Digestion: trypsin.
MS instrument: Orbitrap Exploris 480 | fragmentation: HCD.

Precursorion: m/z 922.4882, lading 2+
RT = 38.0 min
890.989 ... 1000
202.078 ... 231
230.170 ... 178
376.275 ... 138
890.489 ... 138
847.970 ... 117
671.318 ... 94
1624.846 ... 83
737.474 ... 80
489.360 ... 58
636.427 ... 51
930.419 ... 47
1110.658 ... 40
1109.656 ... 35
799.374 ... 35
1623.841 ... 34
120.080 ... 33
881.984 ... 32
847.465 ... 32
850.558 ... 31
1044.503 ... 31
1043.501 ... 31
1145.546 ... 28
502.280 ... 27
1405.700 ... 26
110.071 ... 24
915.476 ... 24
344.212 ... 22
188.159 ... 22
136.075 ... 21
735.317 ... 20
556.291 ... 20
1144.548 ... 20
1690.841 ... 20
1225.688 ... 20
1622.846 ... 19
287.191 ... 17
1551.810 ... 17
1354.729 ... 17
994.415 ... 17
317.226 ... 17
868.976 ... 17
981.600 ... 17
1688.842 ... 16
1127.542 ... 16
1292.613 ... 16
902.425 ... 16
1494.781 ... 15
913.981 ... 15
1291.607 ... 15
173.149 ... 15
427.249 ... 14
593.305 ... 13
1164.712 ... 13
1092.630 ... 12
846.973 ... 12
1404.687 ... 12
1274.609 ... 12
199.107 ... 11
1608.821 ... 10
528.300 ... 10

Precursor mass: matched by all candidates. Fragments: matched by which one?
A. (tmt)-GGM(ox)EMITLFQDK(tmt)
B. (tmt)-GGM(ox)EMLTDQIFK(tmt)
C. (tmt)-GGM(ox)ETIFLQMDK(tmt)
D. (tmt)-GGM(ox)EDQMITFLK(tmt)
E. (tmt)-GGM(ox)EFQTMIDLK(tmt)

D = (tmt)-GGM(ox)EDQMITFLK(tmt).

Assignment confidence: secure, 99%
Assigned peaks: {"120.080": "imm F", "230.170": "whole tag", "287.191": "b1", "344.212": "b2", "376.275": "y1", "427.249": "b3-CH4SO", "489.360": "y2", "556.291": "b4-CH4SO", "636.427": "y3", "671.318": "b5-CH4SO", "735.317": "b5", "737.474": "y4", "799.374": "b6-CH4SO", "850.558": "y5", "890.489": "parent-CH4SO²⁺", "913.981": "parent-NH3²⁺", "930.419": "b7-CH4SO", "981.600": "y6", "994.415": "b7", "1043.501": "b8-CH4SO", "1044.503": "b8-CH4SO iso1", "1092.630": "y7-NH3", "1109.656": "y7", "1110.658": "y7 iso1", "1144.548": "b9-CH4SO", "1145.546": "b9-CH4SO iso1"}